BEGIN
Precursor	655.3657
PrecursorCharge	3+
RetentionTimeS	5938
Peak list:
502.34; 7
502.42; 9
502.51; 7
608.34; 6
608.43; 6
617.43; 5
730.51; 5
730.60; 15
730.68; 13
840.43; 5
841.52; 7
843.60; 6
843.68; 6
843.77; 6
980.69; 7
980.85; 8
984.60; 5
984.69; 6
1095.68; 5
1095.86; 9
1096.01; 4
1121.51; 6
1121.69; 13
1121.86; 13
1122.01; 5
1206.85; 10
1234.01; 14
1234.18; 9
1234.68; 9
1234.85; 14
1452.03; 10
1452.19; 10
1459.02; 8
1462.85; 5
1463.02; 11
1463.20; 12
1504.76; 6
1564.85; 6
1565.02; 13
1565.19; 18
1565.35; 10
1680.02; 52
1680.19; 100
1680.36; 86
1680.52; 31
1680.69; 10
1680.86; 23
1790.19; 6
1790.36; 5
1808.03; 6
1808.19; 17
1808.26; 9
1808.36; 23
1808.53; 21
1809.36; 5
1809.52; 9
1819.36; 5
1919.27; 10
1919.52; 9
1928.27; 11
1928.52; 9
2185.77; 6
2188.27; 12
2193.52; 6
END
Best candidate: [Carbamidomethyl]-VKDINIEDHLIDTILR [less likely, 35%]
Measured neutral mass: 1963.075 Da
Peak annotations:
y14: 1680.19
y15: 1808.36
y13: 1565.19
y6: 730.60
b10: 1234.85
b9: 1121.69
b12: 1463.20
y10-18 or a10: 1206.85
y12: 1452.03
y9: 1095.86
y4: 502.42
y8: 980.85
b8: 984.69
y7: 843.68
b15: 1790.19
y5: 617.43

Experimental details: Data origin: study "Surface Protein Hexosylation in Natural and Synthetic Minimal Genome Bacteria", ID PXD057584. Species listed for the study: Mycoplasmoides genitalium G37 and Mycoplasma mycoides subsp. capri str. GM12. Experimental condition: strain: JCVI-Syn3A; material: membrane-enriched cell fraction; genotype: synthetic minimal genome; medium: SP4 medium with 3 mg/mL maltose; time: stationary phase; extract: trypsin/Lys-C digest, C18 cleanup. Enzymatic digestion was performed using trypsin. The instrument in this experiment was LTQ Orbitrap Velos Pro. Fragment m/z values are accurate only to about 0.5.